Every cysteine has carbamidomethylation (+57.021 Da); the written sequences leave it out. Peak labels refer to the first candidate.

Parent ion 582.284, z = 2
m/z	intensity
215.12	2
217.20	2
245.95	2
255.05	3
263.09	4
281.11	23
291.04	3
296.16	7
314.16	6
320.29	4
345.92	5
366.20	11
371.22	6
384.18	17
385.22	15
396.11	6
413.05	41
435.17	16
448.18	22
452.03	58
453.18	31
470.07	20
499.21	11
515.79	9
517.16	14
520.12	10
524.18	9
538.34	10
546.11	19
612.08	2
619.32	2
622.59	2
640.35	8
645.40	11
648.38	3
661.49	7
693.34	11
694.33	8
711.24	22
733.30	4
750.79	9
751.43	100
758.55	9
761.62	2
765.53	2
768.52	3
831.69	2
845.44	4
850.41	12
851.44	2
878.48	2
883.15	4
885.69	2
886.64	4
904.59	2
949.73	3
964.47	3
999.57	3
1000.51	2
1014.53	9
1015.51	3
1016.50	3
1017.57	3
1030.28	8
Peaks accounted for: {"281.11": "y2", "396.11": "y3", "524.18": "y5", "751.43": "y8", "850.41": "y9", "215.12": "b2", "314.16": "b3", "413.05": "b4", "470.07": "b5", "640.35": "b7", "711.24": "b8", "768.52": "b9", "263.09": "y2-H2O", "435.17": "y4-H2O", "733.30": "y8-H2O", "296.16": "b3-H2O", "693.34": "b8-H2O", "851.44": "y9 isotope"}
Candidate sequences:
1. ITVVGLGAGDM[Oxidation]D [0.99]
Mods: oxidation on M11
Monoisotopic mass: 1162.5540 Da
Explained intensity: 45%
Bond coverage: 8 of 11
Species: Bacillus subtilis
Termini: one end was not made by the enzyme

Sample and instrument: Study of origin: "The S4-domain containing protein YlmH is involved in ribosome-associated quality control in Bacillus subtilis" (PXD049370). Organism(s): Bacillus subtilis subsp. subtilis str. 168. Experimental condition: strain: 168; material: cells; medium: LB; extract: anti-FLAG affinity pull-down, in-gel tryptic digest. The peptides come from proteins digested with trypsin. Source instrument: Q Exactive Plus. The fragment scans are low resolution (about ±0.5 m/z).